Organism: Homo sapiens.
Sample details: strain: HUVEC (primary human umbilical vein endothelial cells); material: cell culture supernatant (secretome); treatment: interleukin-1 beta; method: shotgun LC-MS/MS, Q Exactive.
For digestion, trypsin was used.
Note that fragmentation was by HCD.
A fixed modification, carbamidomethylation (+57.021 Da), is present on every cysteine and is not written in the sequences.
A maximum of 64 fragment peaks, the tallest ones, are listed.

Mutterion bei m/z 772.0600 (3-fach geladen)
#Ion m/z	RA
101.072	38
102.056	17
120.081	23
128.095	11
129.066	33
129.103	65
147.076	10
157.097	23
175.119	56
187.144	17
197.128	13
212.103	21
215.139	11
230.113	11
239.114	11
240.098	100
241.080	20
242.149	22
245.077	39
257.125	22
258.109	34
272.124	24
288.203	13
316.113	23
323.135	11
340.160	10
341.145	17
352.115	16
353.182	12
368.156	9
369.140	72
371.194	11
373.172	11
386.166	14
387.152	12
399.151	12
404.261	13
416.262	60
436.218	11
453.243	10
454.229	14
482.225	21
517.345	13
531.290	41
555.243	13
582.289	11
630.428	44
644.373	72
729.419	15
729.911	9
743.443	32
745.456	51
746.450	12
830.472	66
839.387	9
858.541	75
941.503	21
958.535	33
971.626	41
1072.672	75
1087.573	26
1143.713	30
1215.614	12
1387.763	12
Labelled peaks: y1 at 175.119, y2 at 288.203, y3 at 416.262, y4 at 531.290, y5 at 644.373, y6 at 743.443, y7 at 830.472, y8 at 958.535, y9 at 1087.573, b2 at 258.109, b3 at 387.152, y8-NH3 at 941.503, b2-H2O at 240.098, b2-NH3 at 241.080, b3-H2O at 369.140, b4-H2O at 482.225, b7-H2O at 839.387, a1 at 102.056, a2 at 230.113, internal-TL-CO at 187.144, internal-TL-H2O at 197.128, internal-TL at 215.139, internal-LQ at 242.149, internal-QQ at 257.125, internal-QEL-H2O at 353.182, internal-QQE-H2O at 368.156, internal-QEL at 371.194, internal-QQE at 386.166, imm Q at 101.072
Shortlist:
#1 EQELQQTLQQEQSVLDQLR isolated at M+1 (strong)
Mods: none
Calculated monoisotopic mass: 2312.1608 Da
Matched intensity: 52%
Bond coverage: 11 of 18
Source protein: Plectin (PLEC, Q15149)
Taxon: Homo sapiens
Measured neutral mass: 2313.158 Da (M+1 peak)
Residues the ladder does not order: E1-Q2, L4-Q10